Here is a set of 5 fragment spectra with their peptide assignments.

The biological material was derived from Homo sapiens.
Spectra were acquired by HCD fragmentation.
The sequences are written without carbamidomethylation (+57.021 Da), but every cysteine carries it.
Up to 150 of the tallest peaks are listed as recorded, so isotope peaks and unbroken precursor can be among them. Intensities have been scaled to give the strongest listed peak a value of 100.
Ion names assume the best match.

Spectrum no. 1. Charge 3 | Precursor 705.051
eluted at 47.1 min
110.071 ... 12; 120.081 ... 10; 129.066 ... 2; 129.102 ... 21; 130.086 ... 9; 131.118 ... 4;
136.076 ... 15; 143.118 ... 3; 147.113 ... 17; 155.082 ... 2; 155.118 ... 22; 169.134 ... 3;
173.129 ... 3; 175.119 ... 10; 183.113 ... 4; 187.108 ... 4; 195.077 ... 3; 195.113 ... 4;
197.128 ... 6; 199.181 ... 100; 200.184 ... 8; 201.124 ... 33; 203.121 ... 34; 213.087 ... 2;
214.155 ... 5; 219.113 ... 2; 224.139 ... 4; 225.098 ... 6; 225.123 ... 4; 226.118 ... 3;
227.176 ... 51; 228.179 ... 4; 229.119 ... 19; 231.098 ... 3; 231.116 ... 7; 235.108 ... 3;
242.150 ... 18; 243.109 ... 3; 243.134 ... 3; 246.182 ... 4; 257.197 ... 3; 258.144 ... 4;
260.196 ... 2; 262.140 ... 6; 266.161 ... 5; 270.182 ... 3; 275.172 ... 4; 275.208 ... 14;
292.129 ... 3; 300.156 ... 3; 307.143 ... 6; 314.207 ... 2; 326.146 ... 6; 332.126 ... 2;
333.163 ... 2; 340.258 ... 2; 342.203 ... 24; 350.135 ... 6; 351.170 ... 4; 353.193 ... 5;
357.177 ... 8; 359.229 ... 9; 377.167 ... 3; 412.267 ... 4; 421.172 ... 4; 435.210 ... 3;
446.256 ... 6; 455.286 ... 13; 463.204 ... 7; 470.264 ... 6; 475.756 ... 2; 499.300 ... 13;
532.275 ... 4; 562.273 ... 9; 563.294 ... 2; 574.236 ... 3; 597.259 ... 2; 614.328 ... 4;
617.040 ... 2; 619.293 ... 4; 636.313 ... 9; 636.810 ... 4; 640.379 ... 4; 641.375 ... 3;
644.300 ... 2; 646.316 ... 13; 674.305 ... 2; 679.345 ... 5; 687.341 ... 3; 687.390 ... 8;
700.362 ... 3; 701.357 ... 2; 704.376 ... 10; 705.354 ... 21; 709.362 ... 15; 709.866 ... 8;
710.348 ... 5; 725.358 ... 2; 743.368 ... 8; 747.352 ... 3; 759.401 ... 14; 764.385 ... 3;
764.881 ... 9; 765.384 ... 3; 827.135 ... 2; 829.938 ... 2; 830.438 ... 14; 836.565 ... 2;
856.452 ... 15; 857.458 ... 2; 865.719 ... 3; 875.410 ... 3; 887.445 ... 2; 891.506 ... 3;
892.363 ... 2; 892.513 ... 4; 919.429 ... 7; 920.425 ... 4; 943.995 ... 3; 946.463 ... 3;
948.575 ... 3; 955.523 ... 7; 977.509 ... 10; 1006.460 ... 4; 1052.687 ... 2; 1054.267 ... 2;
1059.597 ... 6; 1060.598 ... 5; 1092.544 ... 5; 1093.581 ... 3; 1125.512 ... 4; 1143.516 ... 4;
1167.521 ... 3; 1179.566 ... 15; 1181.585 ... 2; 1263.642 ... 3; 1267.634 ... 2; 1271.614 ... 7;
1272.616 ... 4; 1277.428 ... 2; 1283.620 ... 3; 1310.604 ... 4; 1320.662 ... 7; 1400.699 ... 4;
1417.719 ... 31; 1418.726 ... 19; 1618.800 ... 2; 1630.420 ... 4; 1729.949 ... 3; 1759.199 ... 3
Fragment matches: H immonium (110.071), y1-H2O (129.102), y1-NH3 (130.086), y1 (147.113), a2 (199.181), a2 isotope (200.184), b2 (227.176), b2 isotope (228.179), y2-H2O (257.197), y2 (275.208), int. PGGN (326.146), b3 (340.258), int. ILD (342.203), int. SHK (353.193), int. DIQ (357.177), y3 (412.267), b4 (455.286), int. PGGNH (463.204), int. LDIQ (470.264), y4 (499.300), int. PGGNHV (562.273), y5 (614.328), y13-H2O++ (700.362), y13++ (709.362), y13++ isotope (709.866), y6-H2O (725.358), y6 (743.368), y14-H2O++ (764.385), y14-NH3++ (764.881), y14-NH3++ isotope (765.384), y15++ (829.938), y7 (856.452), y7 isotope (857.458), y16++ (887.445), y17++ (943.995), y8 (955.523), y11 (1263.642), y12 (1320.662), y13-NH3 (1400.699), y13 (1417.719), y13 isotope (1418.726)
Interpretation: IILDIQPGGNHVIEDSHKK
Reliability: 99%
Competing matches: none
Observed mass: 2112.131 Da

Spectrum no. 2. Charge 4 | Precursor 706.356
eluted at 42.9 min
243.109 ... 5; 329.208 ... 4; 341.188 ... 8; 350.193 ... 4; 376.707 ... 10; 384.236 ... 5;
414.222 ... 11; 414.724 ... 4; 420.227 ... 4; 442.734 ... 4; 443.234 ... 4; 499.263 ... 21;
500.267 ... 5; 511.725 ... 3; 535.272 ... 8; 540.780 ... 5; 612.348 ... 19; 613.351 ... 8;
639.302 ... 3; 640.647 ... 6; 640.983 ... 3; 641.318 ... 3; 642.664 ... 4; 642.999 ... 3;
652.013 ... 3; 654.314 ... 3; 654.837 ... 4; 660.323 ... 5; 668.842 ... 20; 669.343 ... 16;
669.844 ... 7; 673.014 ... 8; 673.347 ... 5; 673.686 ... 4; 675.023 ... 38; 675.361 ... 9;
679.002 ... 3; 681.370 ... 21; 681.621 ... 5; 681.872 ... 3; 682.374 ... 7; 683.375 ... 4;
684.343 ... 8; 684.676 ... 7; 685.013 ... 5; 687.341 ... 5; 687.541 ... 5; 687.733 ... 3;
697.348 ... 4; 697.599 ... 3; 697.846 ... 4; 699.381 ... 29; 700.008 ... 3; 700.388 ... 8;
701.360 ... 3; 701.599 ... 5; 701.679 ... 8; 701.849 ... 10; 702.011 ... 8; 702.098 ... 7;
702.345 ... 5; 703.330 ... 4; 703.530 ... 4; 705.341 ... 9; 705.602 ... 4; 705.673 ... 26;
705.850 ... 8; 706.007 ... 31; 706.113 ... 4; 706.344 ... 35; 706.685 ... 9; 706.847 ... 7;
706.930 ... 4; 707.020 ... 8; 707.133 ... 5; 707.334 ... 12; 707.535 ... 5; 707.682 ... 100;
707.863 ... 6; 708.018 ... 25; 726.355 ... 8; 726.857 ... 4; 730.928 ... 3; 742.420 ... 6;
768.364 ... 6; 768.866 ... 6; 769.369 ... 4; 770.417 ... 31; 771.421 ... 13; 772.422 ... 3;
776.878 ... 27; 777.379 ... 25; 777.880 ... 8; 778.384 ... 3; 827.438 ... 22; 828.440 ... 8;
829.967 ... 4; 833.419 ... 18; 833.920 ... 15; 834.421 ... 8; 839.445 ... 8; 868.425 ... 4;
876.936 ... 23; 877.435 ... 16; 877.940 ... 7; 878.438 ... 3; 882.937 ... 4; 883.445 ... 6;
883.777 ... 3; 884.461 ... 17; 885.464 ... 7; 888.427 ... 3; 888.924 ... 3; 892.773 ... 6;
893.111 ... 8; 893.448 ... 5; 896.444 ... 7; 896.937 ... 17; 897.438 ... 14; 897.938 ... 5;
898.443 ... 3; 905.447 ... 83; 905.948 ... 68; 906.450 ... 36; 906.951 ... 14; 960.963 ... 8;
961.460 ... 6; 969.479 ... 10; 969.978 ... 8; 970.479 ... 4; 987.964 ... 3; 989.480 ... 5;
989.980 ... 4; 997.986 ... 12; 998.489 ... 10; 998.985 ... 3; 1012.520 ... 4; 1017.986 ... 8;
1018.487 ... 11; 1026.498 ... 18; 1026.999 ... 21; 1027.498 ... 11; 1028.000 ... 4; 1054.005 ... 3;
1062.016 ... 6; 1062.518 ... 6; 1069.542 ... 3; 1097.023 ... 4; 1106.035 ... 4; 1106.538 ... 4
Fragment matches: int. GGQ (243.109), b6-H2O++ (341.188), b6++ (350.193), b7-H2O++ (376.707), b3 (384.236), b8++ (414.222), b8++ isotope (414.724), b9++ (442.734), b9++ isotope (443.234), b4 (499.263), b4 isotope (500.267), b11++ (535.272), b5 (612.348), b5 isotope (613.351), y13-H2O++ (660.323), b6-H2O (681.370), b6-H2O isotope (682.374), b6-H2O 2nd isotope (683.375), b6 (699.381), b6 isotope (700.388), parent-H2O++++ (701.849), parent-NH3++++ (702.098), parent-NH3++++ isotope (702.345), a7 (742.420), y15-H2O++ (768.364), y15-H2O++ isotope (768.866), y15-H2O++ 2nd isotope (769.369), b7 (770.417), b7 isotope (771.421), b7 2nd isotope (772.422), b8 (827.438), b8 isotope (828.440), y17-H2O++ (868.425), b9 (884.461), b9 isotope (885.464), b27+++ (892.773), b27+++ isotope (893.111), b27+++ 2nd isotope (893.448), y18-H2O++ (896.937), y18-H2O++ isotope (897.438), y18-H2O++ 2nd isotope (897.938), y18-H2O++ 3rd isotope (898.443), y19-H2O++ (960.963), y19-H2O++ isotope (961.460), y20-H2O++ (989.480), y20-H2O++ isotope (989.980), b20-NH3++ (997.986), b20-NH3++ isotope (998.489), b20-NH3++ 2nd isotope (998.985), b10 (1012.520), y21-H2O++ (1017.986), y21-H2O++ isotope (1018.487), y22-NH3++ (1054.005), b11 (1069.542), y23-H2O++ (1097.023)
Interpretation: RVQDLSAGGQGSLTDSGPERRPEGPGAQ
Reliability: 90%
Competing matches: none
Observed mass: 2821.395 Da

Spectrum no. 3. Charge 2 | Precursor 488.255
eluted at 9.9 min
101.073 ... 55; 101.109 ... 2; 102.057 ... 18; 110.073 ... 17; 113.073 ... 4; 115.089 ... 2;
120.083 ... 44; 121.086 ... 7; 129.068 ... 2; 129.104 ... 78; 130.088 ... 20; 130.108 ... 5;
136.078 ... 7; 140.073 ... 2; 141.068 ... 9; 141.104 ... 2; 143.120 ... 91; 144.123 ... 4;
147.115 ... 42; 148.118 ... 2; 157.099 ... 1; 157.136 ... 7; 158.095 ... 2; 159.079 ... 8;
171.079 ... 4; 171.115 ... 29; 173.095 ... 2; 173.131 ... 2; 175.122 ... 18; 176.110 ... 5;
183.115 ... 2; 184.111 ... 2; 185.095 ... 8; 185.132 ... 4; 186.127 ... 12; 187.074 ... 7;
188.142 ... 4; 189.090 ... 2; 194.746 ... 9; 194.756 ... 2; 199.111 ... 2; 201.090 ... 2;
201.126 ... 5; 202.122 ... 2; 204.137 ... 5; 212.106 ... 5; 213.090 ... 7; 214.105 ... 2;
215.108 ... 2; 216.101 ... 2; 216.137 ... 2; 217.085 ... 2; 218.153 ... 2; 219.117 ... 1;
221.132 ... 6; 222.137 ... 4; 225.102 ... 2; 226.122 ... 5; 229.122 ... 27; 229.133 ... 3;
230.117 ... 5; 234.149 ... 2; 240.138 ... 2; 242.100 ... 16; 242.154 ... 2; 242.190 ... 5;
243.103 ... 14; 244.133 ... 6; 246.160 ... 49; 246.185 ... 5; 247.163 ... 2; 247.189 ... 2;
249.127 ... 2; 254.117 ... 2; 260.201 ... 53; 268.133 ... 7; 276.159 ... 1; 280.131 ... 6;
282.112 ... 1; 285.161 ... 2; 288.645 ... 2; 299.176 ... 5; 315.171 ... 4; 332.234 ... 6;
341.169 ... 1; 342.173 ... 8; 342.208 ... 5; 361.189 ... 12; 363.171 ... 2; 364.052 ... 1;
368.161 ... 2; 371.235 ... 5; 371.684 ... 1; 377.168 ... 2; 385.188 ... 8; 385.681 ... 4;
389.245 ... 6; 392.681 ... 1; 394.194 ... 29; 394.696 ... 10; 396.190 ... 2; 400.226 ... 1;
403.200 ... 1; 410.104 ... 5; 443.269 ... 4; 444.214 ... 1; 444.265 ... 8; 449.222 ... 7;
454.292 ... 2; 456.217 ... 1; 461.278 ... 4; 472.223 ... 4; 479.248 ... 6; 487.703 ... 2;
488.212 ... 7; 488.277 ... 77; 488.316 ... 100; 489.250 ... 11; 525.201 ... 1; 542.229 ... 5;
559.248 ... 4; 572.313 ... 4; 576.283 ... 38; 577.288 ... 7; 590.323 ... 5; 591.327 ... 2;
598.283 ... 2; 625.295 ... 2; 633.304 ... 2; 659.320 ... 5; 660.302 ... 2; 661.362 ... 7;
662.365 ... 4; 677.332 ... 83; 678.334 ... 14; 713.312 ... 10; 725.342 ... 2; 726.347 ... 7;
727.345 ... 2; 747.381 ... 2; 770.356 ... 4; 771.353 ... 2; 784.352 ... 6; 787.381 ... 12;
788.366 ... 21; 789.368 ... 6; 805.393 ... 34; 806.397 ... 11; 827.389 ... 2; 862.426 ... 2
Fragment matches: Q immonium (101.073), K immonium (101.109), E immonium (102.057), y1-H2O (129.104), y1-NH3 (130.088), y1-H2O isotope (130.108), a1 (143.120), a1 isotope (144.123), y1 (147.115), y1 isotope (148.118), b1 (171.115), y2-H2O (186.127), y2 (204.137), b4-H2O++ (249.127), b2 (299.176), int. EKG (315.171), y3 (332.234), b3 (400.226), y4-H2O (443.269), y4 (461.278)
Interpretation: (ac)-KQTDEKGK
Reliability: 85%
Competing matches: K(ac)QTDEKGK 5%
Positional isomers that this scan does not fully resolve.
Observed mass: 974.495 Da

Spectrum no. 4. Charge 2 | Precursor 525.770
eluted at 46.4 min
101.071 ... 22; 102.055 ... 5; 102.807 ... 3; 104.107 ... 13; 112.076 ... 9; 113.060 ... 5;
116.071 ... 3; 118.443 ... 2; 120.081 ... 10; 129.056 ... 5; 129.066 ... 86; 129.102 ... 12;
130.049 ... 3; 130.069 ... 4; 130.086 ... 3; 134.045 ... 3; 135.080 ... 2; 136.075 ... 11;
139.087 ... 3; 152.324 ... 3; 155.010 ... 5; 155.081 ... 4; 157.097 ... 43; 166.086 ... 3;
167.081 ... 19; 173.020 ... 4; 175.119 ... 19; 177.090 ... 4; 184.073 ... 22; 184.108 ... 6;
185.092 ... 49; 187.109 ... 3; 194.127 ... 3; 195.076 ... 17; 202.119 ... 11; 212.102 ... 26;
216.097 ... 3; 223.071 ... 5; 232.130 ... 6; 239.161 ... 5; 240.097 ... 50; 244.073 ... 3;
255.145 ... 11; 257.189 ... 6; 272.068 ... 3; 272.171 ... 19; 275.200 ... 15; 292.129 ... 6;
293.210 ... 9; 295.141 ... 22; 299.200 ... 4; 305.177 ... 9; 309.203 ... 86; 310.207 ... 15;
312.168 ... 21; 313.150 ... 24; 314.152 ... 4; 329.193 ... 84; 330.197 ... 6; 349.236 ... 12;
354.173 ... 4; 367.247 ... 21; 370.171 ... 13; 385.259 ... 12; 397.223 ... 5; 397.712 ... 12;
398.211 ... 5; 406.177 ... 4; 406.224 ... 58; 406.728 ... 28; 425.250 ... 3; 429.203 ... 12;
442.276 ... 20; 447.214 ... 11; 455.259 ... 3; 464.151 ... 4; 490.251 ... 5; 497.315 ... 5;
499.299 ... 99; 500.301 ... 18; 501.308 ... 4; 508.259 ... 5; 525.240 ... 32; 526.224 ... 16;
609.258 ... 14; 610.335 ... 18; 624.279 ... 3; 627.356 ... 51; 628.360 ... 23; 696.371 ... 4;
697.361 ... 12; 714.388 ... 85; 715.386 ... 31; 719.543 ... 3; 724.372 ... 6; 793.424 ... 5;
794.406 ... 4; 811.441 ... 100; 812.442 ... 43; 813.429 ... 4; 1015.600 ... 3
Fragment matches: Q immonium (101.071), int. GP (155.081), int. PS-CO (157.097), int. PS-H2O (167.081), y1 (175.119), int. PS (185.092), a2 (212.102), int. SQ (216.097), b2-NH3 (223.071), b2 (240.097), y2-NH3 (255.145), y2 (272.171), int. QPS-H2O (295.141), y3-NH3 (312.168), int. QPS (313.150), int. QPS isotope (314.152), y3 (329.193), y3 isotope (330.197), int. PSQG (370.171), y8-H2O++ (397.223), y8-NH3++ (397.712), y8-NH3++ isotope (398.211), y8++ (406.224), y8++ isotope (406.728), y4-NH3 (425.250), y4 (442.276), y5 (499.299), y5 isotope (500.301), y5 2nd isotope (501.308), b6 (609.258), y6-NH3 (610.335), y6 (627.356), y6 isotope (628.360), y7-H2O (696.371), y7-NH3 (697.361), y7 (714.388), y7 isotope (715.386), y8-H2O (793.424), y8 (811.441), y8 isotope (812.442)
Interpretation: (pyro)-QQPSQGLGPR
Reliability: 99%
Competing matches: none
Observed mass: 1049.525 Da

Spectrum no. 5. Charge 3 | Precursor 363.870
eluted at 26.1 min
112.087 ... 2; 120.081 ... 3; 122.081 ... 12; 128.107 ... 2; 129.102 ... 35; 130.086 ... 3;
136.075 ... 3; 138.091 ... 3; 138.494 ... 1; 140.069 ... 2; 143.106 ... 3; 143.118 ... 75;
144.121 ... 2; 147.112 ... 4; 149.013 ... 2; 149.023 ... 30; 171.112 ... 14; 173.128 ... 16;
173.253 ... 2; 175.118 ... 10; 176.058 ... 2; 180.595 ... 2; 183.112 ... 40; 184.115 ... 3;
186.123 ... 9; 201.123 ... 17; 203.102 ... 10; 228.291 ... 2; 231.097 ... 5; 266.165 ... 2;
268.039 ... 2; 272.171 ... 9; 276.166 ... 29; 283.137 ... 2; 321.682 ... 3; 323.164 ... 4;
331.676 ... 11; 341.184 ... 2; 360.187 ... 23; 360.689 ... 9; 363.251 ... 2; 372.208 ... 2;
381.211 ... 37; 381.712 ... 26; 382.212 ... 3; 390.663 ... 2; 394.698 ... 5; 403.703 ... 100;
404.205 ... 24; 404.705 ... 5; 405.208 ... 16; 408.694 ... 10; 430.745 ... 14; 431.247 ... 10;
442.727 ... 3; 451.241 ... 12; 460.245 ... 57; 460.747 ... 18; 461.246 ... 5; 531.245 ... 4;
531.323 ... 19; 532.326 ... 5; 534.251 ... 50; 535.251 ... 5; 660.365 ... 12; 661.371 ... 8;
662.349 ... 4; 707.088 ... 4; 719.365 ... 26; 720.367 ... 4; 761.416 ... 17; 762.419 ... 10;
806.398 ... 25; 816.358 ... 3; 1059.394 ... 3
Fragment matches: R-NH3 immonium (112.087), a2 (143.118), a2 isotope (144.121), b2 (171.112), int. LS-CO (173.128), y1 (175.118), int. LS-H2O (183.112), int. LS-H2O isotope (184.115), int. GK (186.123), int. LS (201.123), int. ET-CO (203.102), int. ET (231.097), y2 (276.166), y5-NH3++ (323.164), y5++ (331.676), y6++ (360.187), y6++ isotope (360.689), y7-H2O++ (394.698), y7++ (403.703), y7++ isotope (404.205), y7++ 2nd isotope (404.705), y8-H2O++ (451.241), y8++ (460.245), y8++ isotope (460.747), y8++ 2nd isotope (461.246), y4 (534.251), y4 isotope (535.251), y5 (662.349), y6 (719.365), y6 isotope (720.367), y7 (806.398)
Interpretation: GLLSGKEETR
Reliability: 90%
Competing matches: none
Observed mass: 1088.588 Da